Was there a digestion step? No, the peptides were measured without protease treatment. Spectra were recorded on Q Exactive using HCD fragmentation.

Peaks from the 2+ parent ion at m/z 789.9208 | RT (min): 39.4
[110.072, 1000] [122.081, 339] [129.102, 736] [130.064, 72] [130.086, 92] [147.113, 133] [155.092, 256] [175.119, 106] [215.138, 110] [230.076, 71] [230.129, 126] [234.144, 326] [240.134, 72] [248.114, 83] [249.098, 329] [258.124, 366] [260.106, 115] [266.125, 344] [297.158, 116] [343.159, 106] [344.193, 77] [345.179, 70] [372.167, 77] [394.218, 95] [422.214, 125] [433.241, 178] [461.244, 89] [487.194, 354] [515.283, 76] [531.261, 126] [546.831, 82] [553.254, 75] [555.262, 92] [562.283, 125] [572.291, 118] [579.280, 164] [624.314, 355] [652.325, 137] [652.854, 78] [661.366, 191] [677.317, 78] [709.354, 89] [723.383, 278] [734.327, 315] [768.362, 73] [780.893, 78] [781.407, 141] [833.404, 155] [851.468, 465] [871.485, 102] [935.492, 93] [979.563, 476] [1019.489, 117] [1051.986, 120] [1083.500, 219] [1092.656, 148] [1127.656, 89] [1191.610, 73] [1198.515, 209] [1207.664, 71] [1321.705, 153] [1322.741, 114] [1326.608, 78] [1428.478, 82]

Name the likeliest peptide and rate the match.
AWNDIKKVYASQR (0.99)

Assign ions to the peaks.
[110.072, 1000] [?] [122.081, 339] [?] [129.102, 736] [?] [130.064, 72] [?] [130.086, 92] [?] [147.113, 133] [?] [155.092, 256] [?] [175.119, 106] [y1] [215.138, 110] [?] [230.076, 71] [?] [230.129, 126] [a2] [234.144, 326] [?] [240.134, 72] [?] [248.114, 83] [?] [249.098, 329] [?] [258.124, 366] [b2] [260.106, 115] [?] [266.125, 344] [?] [297.158, 116] [?] [343.159, 106] [int. NDI] [344.193, 77] [?] [345.179, 70] [?] [372.167, 77] [b3] [394.218, 95] [?] [422.214, 125] [?] [433.241, 178] [?] [461.244, 89] [y4] [487.194, 354] [b4] [515.283, 76] [?] [531.261, 126] [?] [546.831, 82] [y9^2+] [553.254, 75] [?] [555.262, 92] [?] [562.283, 125] [?] [572.291, 118] [?] [579.280, 164] [?] [624.314, 355] [y5] [652.325, 137] [?] [652.854, 78] [y11-17^2+] [661.366, 191] [y11^2+] [677.317, 78] [?] [709.354, 89] [?] [723.383, 278] [y6] [734.327, 315] [?] [768.362, 73] [?] [780.893, 78] [?] [781.407, 141] [precursor-17^2+] [833.404, 155] [?] [851.468, 465] [y7] [871.485, 102] [?] [935.492, 93] [?] [979.563, 476] [y8] [1019.489, 117] [?] [1051.986, 120] [?] [1083.500, 219] [?] [1092.656, 148] [y9] [1127.656, 89] [?] [1191.610, 73] [?] [1198.515, 209] [?] [1207.664, 71] [y10] [1321.705, 153] [y11] [1322.741, 114] [?] [1326.608, 78] [?] [1428.478, 82] [?]
Probably mixed in: HQGVM[+15.9949]VGMGQKDSYVGDEAQSK, 3+, precursor 789.69. Ions: y1 = 147.11, y2 = 234.14, b2 = 266.13, b4 = 422.21, y4 = 433.24, y5 = 562.28, y7 = 734.33, y8 = 833.40, y10 = 1083.50